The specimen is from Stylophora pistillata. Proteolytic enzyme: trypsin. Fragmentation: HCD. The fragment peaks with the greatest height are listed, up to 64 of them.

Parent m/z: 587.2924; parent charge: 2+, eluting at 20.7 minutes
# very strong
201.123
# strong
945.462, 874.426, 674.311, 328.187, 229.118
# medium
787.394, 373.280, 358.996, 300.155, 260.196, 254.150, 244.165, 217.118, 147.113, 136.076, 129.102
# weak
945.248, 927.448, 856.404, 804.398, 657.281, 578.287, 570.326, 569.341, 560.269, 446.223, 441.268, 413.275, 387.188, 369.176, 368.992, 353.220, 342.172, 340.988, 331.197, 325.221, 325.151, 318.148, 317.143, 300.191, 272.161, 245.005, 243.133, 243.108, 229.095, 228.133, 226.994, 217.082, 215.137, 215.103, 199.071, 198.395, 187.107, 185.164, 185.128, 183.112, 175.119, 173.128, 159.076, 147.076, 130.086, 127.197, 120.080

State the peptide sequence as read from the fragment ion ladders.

Precursor m/z 587.2924 at 2+ works out to 1172.570 Da neutral mass.

y series, reading in from the C-terminus, initial value water plus a proton (19.018):
y1 147.113: +128.095 = K
y2 244.165: +97.052 = P
y3 331.197: +87.032 = S
y4 446.223: +115.026 = D
y5 560.269: +114.046 = N
y6 674.311: +114.042 = N
y7 787.394: +113.083 = L/I
y8 874.426: +87.032 = S
y9 945.462: +71.036 = A
Last y ion to whole peptide (MH+): 228.12 = a gap, perhaps D + L/I, or E + V

b series (read from the N-terminus; start 1.007, a proton):
b2 229.118: +228.111 = a gap, perhaps D + L/I, or E + V, or M + P
b3 300.155: +71.037 = A
b4 387.188: +87.033 = S

So far the sequence reads [gap 228.111]ASLNNDSPK, with masses in place of the unread parts. Any L could be I.

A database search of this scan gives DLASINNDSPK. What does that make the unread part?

228.111 Da is DL, whose residues add up to 228.111.
Whole peptide: calculated 1172.567 Da, measured 1172.570.

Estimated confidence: almost certain, 99%
Labelled peaks: 201.123: a_2 | 229.118: b_2 | 945.462: y_9 | 874.426: y_8 | 674.311: y_6 | 787.394: y_7 | 147.113: y_1 | 300.155: b_3 | 244.165: y_2 | 129.102: y_1-H2O | 331.197: y_3 | 369.176: b_4-H2O | 927.448: y_9-H2O | 560.269: y_5 | 272.161: a_3 | 159.076: int(AS) | 228.133: int(IN) | 185.128: int(LA) | 657.281: y_6-NH3 | 387.188: b_4 | 446.223: y_4 | 130.086: y_1-NH3 | 578.287: precursor-H2O++